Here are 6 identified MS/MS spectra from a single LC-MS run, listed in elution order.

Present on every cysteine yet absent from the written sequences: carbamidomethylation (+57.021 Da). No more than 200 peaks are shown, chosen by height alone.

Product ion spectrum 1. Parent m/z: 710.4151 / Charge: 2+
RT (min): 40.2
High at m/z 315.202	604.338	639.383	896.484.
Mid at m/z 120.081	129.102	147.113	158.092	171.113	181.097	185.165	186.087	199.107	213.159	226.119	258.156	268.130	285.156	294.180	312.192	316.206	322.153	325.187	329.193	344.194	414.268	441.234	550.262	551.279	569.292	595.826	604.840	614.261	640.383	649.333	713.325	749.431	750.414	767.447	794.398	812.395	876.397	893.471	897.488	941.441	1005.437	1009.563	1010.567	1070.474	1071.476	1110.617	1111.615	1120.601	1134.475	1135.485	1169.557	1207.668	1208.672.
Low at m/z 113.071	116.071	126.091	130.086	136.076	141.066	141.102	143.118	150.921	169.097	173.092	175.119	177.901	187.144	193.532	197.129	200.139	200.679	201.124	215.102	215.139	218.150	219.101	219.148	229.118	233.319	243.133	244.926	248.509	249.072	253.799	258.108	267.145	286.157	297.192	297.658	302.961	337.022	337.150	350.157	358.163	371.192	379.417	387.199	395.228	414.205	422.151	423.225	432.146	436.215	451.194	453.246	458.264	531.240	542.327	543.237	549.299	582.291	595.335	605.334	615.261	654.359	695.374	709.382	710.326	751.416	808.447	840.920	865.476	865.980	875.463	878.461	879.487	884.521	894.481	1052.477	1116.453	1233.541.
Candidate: LVPTLEQPQVPAK
Assignment confidence: 99%
Runners-up: nothing close
Modified residues: none; Molecular formula: C65H110N16O19; Explained intensity: 61%
Fragment ions:
- y1-H2O, 129.10
- y1-NH3, 130.09
- internal-PA-CO, 141.10
- y1, 147.11
- internal-PA, 169.10
- internal-PT-CO, 171.11
- internal-PT-H2O, 181.10
- a2, 185.17
- internal-TL-CO, 187.14
- internal-VP, 197.13
- internal-PT, 199.11
- y2-H2O, 200.14
- y2-NH3, 201.12
- b2, 213.16
- internal-TL, 215.14
- y2, 218.15
- internal-QP, 226.12
- internal-LE, 243.13
- internal-EQ, 258.11
- internal-PTL-H2O, 294.18
- y3-H2O, 297.19
- internal-PTL, 312.19
- y3, 315.20
- y3 iso1, 316.21
- internal-PQV, 325.19
- internal-LEQ, 371.19
- y4, 414.27
- internal-PTLE, 441.23
- internal-QPQV, 453.25
- y5, 542.33
- internal-PTLEQ, 569.29
- y11-H2O 2+, 595.34
- y11-NH3 2+, 595.83
- y11 2+, 604.34
- y11 2+ iso1, 604.84
- y6, 639.38
- y6 iso1, 640.38
- y7-NH3, 750.41
- y7-NH3 iso1, 751.42
- y7, 767.45
- y8, 896.48
- y8 iso1, 897.49
- y9, 1009.56
- y9 iso1, 1010.57
- y10, 1110.62
- y10 iso1, 1111.62
- y11, 1207.67
- y11 iso1, 1208.67

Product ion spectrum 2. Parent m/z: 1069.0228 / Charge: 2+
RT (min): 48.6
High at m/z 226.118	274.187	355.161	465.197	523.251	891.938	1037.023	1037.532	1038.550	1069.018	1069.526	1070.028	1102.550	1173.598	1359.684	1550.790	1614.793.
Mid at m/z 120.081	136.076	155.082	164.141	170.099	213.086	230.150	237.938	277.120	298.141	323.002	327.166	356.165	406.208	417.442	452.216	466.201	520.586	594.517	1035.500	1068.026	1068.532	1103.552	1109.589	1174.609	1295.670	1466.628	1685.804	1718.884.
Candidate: PGAEPAPSAWAPM[Oxidation]ELQVDVR
Assignment confidence: 90%
Runners-up: nothing close
Modified residues: oxidation on M13; Molecular formula: C94H145N25O30S; Explained intensity: 79%
Fragment ions:
- b2, 155.08
- b3, 226.12
- y2, 274.19
- internal-AEP, 298.14
- a4, 327.17
- b4, 355.16
- b4 iso1, 356.17
- b5, 452.22
- b6, 523.25
- y16 2+, 891.94
- b11, 1035.50
- prec-CH4SO 2+, 1037.02
- prec-CH4SO 2+ iso1, 1037.53
- prec 2+, 1069.02
- prec 2+ iso1, 1069.53
- prec 2+ iso2, 1070.03
- y9, 1102.55
- y9 iso1, 1103.55
- y10-CH4SO, 1109.59
- y10, 1173.60
- y10 iso1, 1174.61
- y11-CH4SO, 1295.67
- y11, 1359.68
- y14-CH4SO, 1550.79
- y14, 1614.79
- y15, 1685.80
- y16-CH4SO, 1718.88

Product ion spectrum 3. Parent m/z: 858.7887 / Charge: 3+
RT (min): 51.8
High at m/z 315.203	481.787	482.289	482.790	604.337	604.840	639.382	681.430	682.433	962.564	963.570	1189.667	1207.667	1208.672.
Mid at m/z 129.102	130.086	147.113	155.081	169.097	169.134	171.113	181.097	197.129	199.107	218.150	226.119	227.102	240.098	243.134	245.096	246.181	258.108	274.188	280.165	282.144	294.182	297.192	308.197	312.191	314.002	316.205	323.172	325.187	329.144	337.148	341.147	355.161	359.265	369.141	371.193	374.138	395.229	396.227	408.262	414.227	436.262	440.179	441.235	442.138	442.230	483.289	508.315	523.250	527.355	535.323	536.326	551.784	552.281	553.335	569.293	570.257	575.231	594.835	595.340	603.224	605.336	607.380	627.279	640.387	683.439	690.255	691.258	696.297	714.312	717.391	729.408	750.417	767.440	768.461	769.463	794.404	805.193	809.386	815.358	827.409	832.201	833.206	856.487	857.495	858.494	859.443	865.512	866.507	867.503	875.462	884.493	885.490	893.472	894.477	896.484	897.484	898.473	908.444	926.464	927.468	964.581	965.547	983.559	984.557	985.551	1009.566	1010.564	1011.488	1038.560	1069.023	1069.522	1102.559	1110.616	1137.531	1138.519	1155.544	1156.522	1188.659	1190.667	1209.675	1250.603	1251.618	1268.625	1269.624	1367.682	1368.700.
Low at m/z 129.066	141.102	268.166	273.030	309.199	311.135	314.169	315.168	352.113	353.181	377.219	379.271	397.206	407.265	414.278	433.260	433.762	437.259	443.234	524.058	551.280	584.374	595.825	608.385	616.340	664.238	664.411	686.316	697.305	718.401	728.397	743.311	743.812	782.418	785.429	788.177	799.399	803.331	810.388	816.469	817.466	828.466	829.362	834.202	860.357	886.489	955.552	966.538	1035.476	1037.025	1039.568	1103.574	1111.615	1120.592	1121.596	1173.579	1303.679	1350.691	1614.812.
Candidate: AGAELPM[Oxidation]EPVGSLVPTLEQPQVPAK
Assignment confidence: 99%
Runners-up: nothing close
Modified residues: oxidation on M7; Molecular formula: C114H188N28O37S; Explained intensity: 36%
Fragment ions:
- b2, 129.07
- y1-H2O, 129.10
- y1-NH3, 130.09
- y1, 147.11
- y2, 218.15
- internal-GAE-H2O, 240.10
- internal-GAE, 258.11
- internal-VPA, 268.17
- internal-PTL-H2O, 294.18
- y3-H2O, 297.19
- b4-H2O, 311.14
- internal-PTL, 312.19
- internal-AEL, 314.17
- y3, 315.20
- y3 iso1, 316.21
- internal-PQV, 325.19
- b4, 329.14
- internal-EQP-H2O, 337.15
- internal-LEQ-H2O, 353.18
- internal-EQP, 355.16
- internal-LEQ, 371.19
- internal-PM[Oxidation]E, 374.14
- internal-QVPA, 396.23
- internal-PTLE, 441.24
- b5, 442.23
- b5 iso1, 443.23
- internal-PVGSLV, 553.34
- internal-PTLEQ, 569.29
- internal-PM[Oxidation]EPV, 570.26
- y11-NH3 2+, 595.83
- y11 2+, 604.34
- y11 2+ iso1, 604.84
- internal-PM[Oxidation]EPVG, 627.28
- y6, 639.38
- y6 iso1, 640.39
- b7, 686.32
- y7-NH3, 750.42
- y7, 767.44
- b8, 815.36
- y8, 896.48
- y8 iso1, 897.48
- y9, 1009.57
- y9 iso1, 1010.56
- b10, 1011.49
- y10, 1110.62
- y10 iso1, 1111.62
- b12-H2O, 1137.53
- b12, 1155.54
- y11-H2O, 1189.67
- y11-H2O iso1, 1190.67
- y11, 1207.67
- y11 iso1, 1208.67
- y11 iso2, 1209.68
- b13-H2O, 1250.60
- b13, 1268.63
- b13 iso1, 1269.62
- b14, 1367.68

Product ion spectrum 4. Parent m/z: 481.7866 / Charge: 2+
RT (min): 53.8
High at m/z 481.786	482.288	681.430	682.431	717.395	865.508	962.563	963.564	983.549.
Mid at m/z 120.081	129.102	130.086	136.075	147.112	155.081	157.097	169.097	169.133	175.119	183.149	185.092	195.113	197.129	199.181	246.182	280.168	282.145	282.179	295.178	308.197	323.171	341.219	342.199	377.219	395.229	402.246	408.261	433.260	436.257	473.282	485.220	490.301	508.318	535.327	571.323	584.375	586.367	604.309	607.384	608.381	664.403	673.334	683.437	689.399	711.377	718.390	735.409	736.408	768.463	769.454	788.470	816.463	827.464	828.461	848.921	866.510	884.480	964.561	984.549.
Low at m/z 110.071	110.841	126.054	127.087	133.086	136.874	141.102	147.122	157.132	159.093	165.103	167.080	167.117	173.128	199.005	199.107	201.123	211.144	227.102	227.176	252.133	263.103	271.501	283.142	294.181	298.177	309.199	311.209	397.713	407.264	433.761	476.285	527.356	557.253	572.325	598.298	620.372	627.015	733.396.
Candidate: PPSPGPALVK
Assignment confidence: 99%
Runners-up: nothing close
Modified residues: none; Molecular formula: C45H75N11O12; Explained intensity: 59%
Fragment ions:
- y1-H2O, 129.10
- y1-NH3, 130.09
- y1, 147.11
- a2, 167.12
- b2, 195.11
- y2, 246.18
- internal-PGP, 252.13
- b3, 282.15
- internal-PAL, 282.18
- internal-PGPA, 323.17
- y7 2+, 341.22
- y9 2+, 433.26
- y9 2+ iso1, 433.76
- internal-PGPAL, 436.26
- prec 2+, 481.79
- prec 2+ iso1, 482.29
- y5, 527.36
- internal-PGPALV, 535.33
- y6, 584.38
- b7, 604.31
- y7-NH3, 664.40
- y7, 681.43
- y7 iso1, 682.43
- y7 iso2, 683.44
- a8, 689.40
- b8, 717.40
- y8, 768.46
- a9, 788.47
- b9, 816.46
- y9, 865.51
- y9 iso1, 866.51
- prec, 962.56
- prec iso1, 963.56
- prec iso2, 964.56

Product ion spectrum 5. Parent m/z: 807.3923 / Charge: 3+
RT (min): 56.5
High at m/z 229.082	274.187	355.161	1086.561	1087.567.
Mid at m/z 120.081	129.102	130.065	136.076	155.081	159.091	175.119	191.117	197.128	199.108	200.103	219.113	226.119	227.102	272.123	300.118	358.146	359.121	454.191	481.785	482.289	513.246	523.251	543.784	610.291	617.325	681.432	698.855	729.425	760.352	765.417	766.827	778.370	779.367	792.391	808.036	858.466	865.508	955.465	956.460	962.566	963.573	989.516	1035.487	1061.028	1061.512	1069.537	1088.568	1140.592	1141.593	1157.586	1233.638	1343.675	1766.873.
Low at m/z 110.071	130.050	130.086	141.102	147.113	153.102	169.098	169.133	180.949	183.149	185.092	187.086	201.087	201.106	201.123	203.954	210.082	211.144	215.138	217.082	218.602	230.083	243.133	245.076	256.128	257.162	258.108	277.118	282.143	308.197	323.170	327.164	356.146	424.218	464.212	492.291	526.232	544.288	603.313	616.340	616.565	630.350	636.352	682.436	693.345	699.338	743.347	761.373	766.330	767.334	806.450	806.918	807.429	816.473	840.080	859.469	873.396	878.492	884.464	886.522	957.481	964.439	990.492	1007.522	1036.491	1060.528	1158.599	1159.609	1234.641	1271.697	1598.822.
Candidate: [Acetyl]-GEAPGAEPAPSAWAPMELQVDVR
Assignment confidence: 99%
Runners-up: nothing close
Modified residues: acetylation on the N-terminus; Molecular formula: C106H162N28O35S; Explained intensity: 51%
Fragment ions:
- internal-AP-CO, 141.10
- internal-PG, 155.08
- imm. W, 159.09
- internal-AP, 169.10
- y1, 175.12
- internal-PS, 185.09
- internal-EP-CO, 199.11
- a2, 201.09
- internal-EL-CO, 215.14
- internal-APG, 226.12
- internal-EP, 227.10
- b2, 229.08
- b2 iso1, 230.08
- internal-EL, 243.13
- internal-APS, 256.13
- y2-NH3, 257.16
- internal-GAE, 258.11
- a3, 272.12
- y2, 274.19
- b3, 300.12
- internal-APSA, 327.16
- internal-EAPG, 355.16
- internal-PME, 358.15
- internal-PAPSA, 424.22
- b5, 454.19
- internal-PSAWA, 513.25
- internal-PGAEPA, 523.25
- y9 2+, 543.78
- y9 2+ iso1, 544.29
- y5, 616.34
- y12-H2O 2+, 698.86
- y6, 729.43
- y7, 858.47
- y7 iso1, 859.47
- y8, 989.52
- y20 2+, 1061.03
- y9-NH3, 1069.54
- y9, 1086.56
- y9 iso1, 1087.57
- y9 iso2, 1088.57
- y10, 1157.59
- y10 iso1, 1158.60
- y10 iso2, 1159.61
- y11, 1343.68
- y16, 1766.87

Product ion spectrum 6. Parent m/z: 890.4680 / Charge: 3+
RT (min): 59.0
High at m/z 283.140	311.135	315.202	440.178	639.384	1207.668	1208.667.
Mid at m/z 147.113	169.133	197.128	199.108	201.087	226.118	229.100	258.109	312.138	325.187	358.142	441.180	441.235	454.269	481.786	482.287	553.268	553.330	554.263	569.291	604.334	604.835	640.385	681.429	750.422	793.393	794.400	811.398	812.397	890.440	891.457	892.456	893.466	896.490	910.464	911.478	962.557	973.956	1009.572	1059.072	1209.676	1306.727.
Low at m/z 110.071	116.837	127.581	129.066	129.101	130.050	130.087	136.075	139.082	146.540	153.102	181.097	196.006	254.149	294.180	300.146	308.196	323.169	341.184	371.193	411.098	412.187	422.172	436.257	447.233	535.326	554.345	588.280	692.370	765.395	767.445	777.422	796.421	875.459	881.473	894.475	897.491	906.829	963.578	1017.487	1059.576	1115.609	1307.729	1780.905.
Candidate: [Gln->pyro-Glu]-QAGAELPMEPVGSLVPTLEQPQVPAK
Assignment confidence: 90%
Runners-up: nothing close
Modified residues: cyclisation to pyroglutamate on the N-terminus; Molecular formula: C119H193N29O38S; Explained intensity: 72%
Fragment ions:
- internal-AG, 129.07
- y1-H2O, 129.10
- y1-NH3, 130.09
- y1, 147.11
- internal-PV-CO, 169.13
- internal-PT-H2O, 181.10
- internal-PV, 197.13
- internal-PT, 199.11
- internal-AE, 201.09
- internal-QP, 226.12
- internal-PM, 229.10
- internal-PVG, 254.15
- internal-EQ, 258.11
- a4, 283.14
- b4, 311.14
- b4 iso1, 312.14
- y3, 315.20
- internal-PQV, 325.19
- internal-PVGS, 341.18
- internal-PME, 358.14
- internal-LEQ, 371.19
- b5-H2O, 422.17
- b5, 440.18
- b5 iso1, 441.18
- internal-PTLE, 441.24
- internal-PVGSL, 454.27
- b6, 553.27
- internal-PVGSLV, 553.33
- internal-PMEPV, 554.26
- internal-PTLEQ, 569.29
- y11 2+, 604.33
- y11 2+ iso1, 604.84
- y6, 639.38
- y6 iso1, 640.39
- y7-NH3, 750.42
- y7, 767.45
- y8, 896.49
- y8 iso1, 897.49
- y9, 1009.57
- y20 2+, 1059.07
- y20 2+ iso1, 1059.58
- y21 2+, 1115.61
- y11, 1207.67
- y11 iso1, 1208.67
- y11 iso2, 1209.68
- y12, 1306.73
- y12 iso1, 1307.73

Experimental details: The biological source of the sample is Homo sapiens. Fragmentation by HCD.